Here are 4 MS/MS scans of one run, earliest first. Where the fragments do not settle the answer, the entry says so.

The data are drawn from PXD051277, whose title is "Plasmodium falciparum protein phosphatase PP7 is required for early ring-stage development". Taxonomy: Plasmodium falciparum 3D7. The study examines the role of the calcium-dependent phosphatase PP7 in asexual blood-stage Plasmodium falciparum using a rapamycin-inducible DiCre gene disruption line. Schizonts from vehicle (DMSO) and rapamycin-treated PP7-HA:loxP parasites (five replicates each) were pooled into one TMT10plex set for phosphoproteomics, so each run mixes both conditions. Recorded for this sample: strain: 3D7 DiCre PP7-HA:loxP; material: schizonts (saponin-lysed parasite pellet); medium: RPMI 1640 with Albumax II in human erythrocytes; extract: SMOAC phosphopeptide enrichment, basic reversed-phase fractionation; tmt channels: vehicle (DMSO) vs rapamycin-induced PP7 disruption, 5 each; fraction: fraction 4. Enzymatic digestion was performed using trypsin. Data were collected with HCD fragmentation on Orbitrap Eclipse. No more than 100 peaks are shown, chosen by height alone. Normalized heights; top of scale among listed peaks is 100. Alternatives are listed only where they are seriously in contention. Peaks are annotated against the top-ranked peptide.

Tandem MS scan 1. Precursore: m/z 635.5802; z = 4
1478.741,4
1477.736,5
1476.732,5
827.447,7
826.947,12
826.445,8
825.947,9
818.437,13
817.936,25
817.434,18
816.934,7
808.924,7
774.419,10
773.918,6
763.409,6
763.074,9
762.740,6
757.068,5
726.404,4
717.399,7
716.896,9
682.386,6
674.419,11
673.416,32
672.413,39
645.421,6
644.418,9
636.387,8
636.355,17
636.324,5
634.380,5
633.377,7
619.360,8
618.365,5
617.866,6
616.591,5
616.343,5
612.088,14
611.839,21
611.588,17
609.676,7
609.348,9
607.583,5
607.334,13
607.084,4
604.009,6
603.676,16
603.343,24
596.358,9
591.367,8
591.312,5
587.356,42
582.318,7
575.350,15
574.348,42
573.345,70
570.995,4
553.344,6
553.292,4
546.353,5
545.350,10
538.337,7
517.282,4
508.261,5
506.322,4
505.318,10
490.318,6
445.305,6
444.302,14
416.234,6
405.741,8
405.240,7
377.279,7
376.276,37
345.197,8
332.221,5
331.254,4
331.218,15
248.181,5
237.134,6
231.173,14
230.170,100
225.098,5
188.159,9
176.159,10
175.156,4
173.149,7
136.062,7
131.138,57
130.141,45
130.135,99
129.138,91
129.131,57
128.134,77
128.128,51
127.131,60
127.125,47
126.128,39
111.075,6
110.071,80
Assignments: 376.276: y1 +K[TMT6plex] | 505.318: y2 +E | 633.377: y3 +Q | 331.218: b1 +[TMT6plex]-T | 444.302: b2 +I | 573.345: b3 +E | 672.413: b4 +V | 405.240: b5++ +H | 816.934: y10-H3PO4++ | 545.350: a3 | 644.418: a4 | 110.071: Imm-H | 230.170: intact tag | 126.128: reporter | 127.125: reporter | 127.131: reporter | 128.128: reporter | 128.134: reporter | 129.131: reporter | 129.138: reporter | 130.135: reporter | 130.141: reporter | 131.138: reporter | 111.075: Imm-H isotope | 231.173: intact tag isotope | 332.221: b1 isotope | 377.279: y1 isotope | 445.305: b2 isotope | 506.322: y2 isotope | 546.353: a3 isotope | 574.348: b3 isotope | 575.350: b3 2nd isotope | 634.380: y3 isotope | 645.421: a4 isotope | 673.416: b4 isotope | 674.419: b4 2nd isotope
ID: [TMT6plex]-TIEVHSNS[Phospho]EENK[TMT6plex]QEK[TMT6plex]
Confidence: moderate
Other candidates: [TMT6plex]-TIEVHS[Phospho]NSEENK[TMT6plex]QEK[TMT6plex] [very weak]
Protein: Splicing factor U2AF large subunit, putative (PF3D7_1468800, Q8IKE9)
Organism: Plasmodium falciparum
Neutral mass: 2538.292 Da

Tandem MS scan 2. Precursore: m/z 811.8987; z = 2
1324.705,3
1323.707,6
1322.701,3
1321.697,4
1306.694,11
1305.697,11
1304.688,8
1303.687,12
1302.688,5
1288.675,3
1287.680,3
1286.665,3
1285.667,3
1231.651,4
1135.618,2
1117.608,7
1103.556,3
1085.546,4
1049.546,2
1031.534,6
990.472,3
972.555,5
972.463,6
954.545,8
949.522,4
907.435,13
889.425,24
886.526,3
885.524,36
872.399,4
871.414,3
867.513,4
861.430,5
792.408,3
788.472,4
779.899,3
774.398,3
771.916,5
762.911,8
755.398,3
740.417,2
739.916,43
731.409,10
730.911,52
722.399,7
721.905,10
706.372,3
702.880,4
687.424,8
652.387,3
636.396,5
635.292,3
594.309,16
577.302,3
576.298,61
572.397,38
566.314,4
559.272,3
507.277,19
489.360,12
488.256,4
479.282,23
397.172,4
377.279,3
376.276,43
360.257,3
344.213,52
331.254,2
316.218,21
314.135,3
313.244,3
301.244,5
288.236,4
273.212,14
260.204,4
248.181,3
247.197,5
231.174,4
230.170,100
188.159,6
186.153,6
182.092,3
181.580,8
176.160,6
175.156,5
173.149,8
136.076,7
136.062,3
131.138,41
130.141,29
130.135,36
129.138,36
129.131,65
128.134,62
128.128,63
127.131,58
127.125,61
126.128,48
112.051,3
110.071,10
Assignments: 376.276: y1 +K[TMT6plex] | 489.360: y2 +I | 636.396: y3 +M[Oxidation] | 949.522: y6 +PTD | 344.213: b1 +[TMT6plex]-N | 507.277: b2 +Y | 572.397: y3-CH4SO | 687.424: y4-CH4SO | 788.472: y5-CH4SO | 885.524: y6-CH4SO | 576.298: b3-H3PO4 | 774.398: b5-H3PO4 | 889.425: b6-H3PO4 | 316.218: a1 | 479.282: a2 | 762.911: p-H3PO4++ | 779.899: p-CH4SO++ | 314.135: int(PTD) | 136.076: Imm-Y | 230.170: intact tag | 126.128: reporter | 127.125: reporter | 127.131: reporter | 128.128: reporter | 128.134: reporter | 129.131: reporter | 129.138: reporter | 130.135: reporter | 130.141: reporter | 131.138: reporter | 231.174: intact tag isotope | 377.279: y1 isotope | 577.302: b3-H3PO4 isotope | 886.526: y6-CH4SO isotope
ID: [TMT6plex]-NYS[Phospho]PTDM[Oxidation]IK[TMT6plex]
Confidence: strong
Other candidates: [TMT6plex]-NYSPT[Phospho]DM[Oxidation]IK[TMT6plex] [very weak]
Protein: peptidylprolyl isomerase (PF3D7_0812500, Q8IAW1)
Organism: Plasmodium falciparum
Neutral mass: 1621.783 Da
Order taken from the database: P4-D6

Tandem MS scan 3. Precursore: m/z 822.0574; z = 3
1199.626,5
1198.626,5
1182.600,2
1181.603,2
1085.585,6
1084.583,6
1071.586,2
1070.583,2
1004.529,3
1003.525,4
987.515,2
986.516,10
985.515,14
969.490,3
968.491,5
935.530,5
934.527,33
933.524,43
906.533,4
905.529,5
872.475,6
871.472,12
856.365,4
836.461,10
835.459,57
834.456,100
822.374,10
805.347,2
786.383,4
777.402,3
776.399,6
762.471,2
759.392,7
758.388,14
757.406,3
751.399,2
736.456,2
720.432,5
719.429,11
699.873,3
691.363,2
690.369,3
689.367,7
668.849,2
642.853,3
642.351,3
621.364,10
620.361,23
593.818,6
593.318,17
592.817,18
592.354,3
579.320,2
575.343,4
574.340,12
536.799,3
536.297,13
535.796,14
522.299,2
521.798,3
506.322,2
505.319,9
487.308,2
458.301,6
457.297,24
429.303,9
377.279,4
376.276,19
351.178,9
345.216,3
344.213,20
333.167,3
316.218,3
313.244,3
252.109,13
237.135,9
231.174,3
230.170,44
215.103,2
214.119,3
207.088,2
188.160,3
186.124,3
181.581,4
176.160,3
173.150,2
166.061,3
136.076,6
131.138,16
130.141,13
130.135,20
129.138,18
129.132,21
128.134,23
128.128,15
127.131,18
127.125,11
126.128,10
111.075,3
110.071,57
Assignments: 376.276: y1 +K[TMT6plex] | 505.319: y2 +E | 344.213: b1 +[TMT6plex]-N | 457.297: b2 +I | 620.361: b3 +Y | 719.429: b4 +V | 834.456: b5 +D | 933.524: b6 +V | 1070.583: b7 +H | 535.796: b7++ | 592.817: b8++ +N | 642.351: b9++ +V | 487.308: y2-H2O | 574.340: y3-H3PO4 | 689.367: y4-H3PO4 | 856.365: y5-H3PO4 | 316.218: a1 | 429.303: a2 | 905.529: a6 | 186.124: int(NV-CO) | 214.119: int(NV) | 215.103: int(VD) | 237.135: int(VH) | 252.109: int(HN) | 351.178: int(VHN) | 110.071: Imm-H | 136.076: Imm-Y | 230.170: intact tag | 126.128: reporter | 127.125: reporter | 127.131: reporter | 128.128: reporter | 128.134: reporter | 129.132: reporter | 129.138: reporter | 130.135: reporter | 130.141: reporter | 131.138: reporter | 111.075: Imm-H isotope | 231.174: intact tag isotope | 345.216: b1 isotope | 377.279: y1 isotope | 458.301: b2 isotope | 506.322: y2 isotope | 536.297: b7++ isotope | 536.799: b7++ 2nd isotope | 575.343: y3-H3PO4 isotope | 593.318: b8++ isotope | 593.818: b8++ 2nd isotope | 621.364: b3 isotope | 642.853: b9++ isotope | 690.369: y4-H3PO4 isotope | 720.432: b4 isotope | 835.459: b5 isotope | 836.461: b5 2nd isotope | 906.533: a6 isotope | 934.527: b6 isotope | 935.530: b6 2nd isotope | 1071.586: b7 isotope
ID: [TMT6plex]-NIYVDVHNVNIS[Phospho]DS[Phospho]EK[TMT6plex]
Confidence: very strong
Protein: Tyrosine kinase-like protein, putative (PF3D7_0623800, C6KT74)
Organism: Plasmodium falciparum
Neutral mass: 2463.150 Da
Order taken from the database: N10-S14

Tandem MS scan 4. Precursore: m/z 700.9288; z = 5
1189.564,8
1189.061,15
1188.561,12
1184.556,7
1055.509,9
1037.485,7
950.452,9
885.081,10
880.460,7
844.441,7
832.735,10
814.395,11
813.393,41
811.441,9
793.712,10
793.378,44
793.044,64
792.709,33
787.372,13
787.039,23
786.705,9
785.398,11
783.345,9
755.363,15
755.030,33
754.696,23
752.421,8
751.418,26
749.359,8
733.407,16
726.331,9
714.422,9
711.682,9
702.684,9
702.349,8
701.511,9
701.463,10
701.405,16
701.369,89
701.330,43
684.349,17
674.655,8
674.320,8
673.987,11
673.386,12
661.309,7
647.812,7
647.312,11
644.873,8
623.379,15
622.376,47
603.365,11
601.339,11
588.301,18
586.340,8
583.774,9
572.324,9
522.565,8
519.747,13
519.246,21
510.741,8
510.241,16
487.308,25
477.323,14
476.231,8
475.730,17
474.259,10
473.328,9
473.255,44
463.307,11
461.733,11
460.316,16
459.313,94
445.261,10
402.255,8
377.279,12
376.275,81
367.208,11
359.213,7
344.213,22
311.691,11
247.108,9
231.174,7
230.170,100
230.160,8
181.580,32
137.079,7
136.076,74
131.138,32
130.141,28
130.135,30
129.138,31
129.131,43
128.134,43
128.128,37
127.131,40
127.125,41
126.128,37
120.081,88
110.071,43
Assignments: 376.275: y1 +K[TMT6plex] | 344.213: b1 +[TMT6plex]-N | 473.255: b2 +E | 684.349: b4 +PN | 813.393: b5 +E | 950.452: b6 +H | 475.730: b6++ | 1037.485: b7 +S | 519.246: b7++ | 1184.556: b8 +F | 661.309: b9++ +H | 783.345: b11++ +ED | 522.565: b11+++ | 673.987: b15+++ | 711.682: b16+++ +I | 754.696: b17+++ +E | 1188.561: b18++ +N | 792.709: b18+++ | 459.313: y2-H3PO4 | 230.160: y2-H3PO4++ | 622.376: y3-H3PO4 | 311.691: y3-H3PO4++ | 751.418: y4-H3PO4 | 880.460: y5-H3PO4 | 510.241: b7-H2O++ | 583.774: b8-H2O++ | 445.261: a2 | 785.398: a5 | 110.071: Imm-H | 120.081: Imm-F | 136.076: Imm-Y | 230.170: intact tag | 126.128: reporter | 127.125: reporter | 127.131: reporter | 128.128: reporter | 128.134: reporter | 129.131: reporter | 129.138: reporter | 130.135: reporter | 130.141: reporter | 131.138: reporter | 137.079: Imm-Y isotope | 231.174: intact tag isotope | 377.279: y1 isotope | 460.316: y2-H3PO4 isotope | 474.259: b2 isotope | 476.231: b6++ isotope | 510.741: b7-H2O++ isotope | 519.747: b7++ isotope | 623.379: y3-H3PO4 isotope | 674.320: b15+++ isotope | 674.655: b15+++ 2nd isotope | 752.421: y4-H3PO4 isotope | 755.030: b17+++ isotope | 755.363: b17+++ 2nd isotope | 793.044: b18+++ isotope | 793.378: b18+++ 2nd isotope | 793.712: b18+++ 3rd isotope | 814.395: b5 isotope | 1189.061: b18++ isotope | 1189.564: b18++ 2nd isotope
ID: [TMT6plex]-NEPNEHSFHEDAIRNIENFEEYT[Phospho]K[TMT6plex]
Confidence: very strong
Protein: phosphoinositide 5-phosphatase (PF3D7_0705500, Q8IC15)
Organism: Plasmodium falciparum
Neutral mass: 3499.608 Da
Order taken from the database: P3-N4, E10-D11, A12-N15, F19-T23